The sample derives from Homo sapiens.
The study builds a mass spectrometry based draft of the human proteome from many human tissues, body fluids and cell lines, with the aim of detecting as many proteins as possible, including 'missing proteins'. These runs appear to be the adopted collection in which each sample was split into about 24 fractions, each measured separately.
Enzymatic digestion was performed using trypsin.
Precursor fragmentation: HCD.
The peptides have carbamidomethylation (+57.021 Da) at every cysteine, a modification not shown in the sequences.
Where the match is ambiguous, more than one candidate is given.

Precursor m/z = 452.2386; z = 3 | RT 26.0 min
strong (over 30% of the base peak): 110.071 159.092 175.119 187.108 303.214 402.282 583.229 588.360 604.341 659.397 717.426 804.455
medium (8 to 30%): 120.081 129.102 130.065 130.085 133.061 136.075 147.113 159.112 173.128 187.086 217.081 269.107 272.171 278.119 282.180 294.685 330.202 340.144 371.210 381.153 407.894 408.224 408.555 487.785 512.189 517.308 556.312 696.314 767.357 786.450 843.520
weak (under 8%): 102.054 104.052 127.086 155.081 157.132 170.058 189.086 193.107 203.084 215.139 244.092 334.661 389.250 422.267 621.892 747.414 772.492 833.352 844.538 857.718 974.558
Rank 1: DQHMAIAWVKR, probability 0.99
PTMs: none; Theoretical neutral mass: 1353.6976 Da; Precursor error: -2.7 ppm; Matched intensity: 49%; Cleavages seen: 9 of 10; Protein match: Bile salt-activated lipase (CEL, P19835); Protein positions: 186-196; Neutral mass: 1353.694 Da
Annotated peaks:
  175.119 y1
  303.214 y2
  402.282 y3
  588.360 y4
  294.685 y4++
  659.397 y5
  330.202 y5++
  772.492 y6
  843.520 y7
  422.267 y7++
  974.558 y8
  487.785 y8++
  556.312 y9++
  371.210 y9+++
  244.092 b2
  381.153 b3
  512.189 b4
  583.229 b5
  696.314 b6
  767.357 b7
  340.144 b6-NH3++
  203.084 internal MA
  269.107 internal HM
  104.052 immonium M
  110.071 immonium H
  159.092 immonium W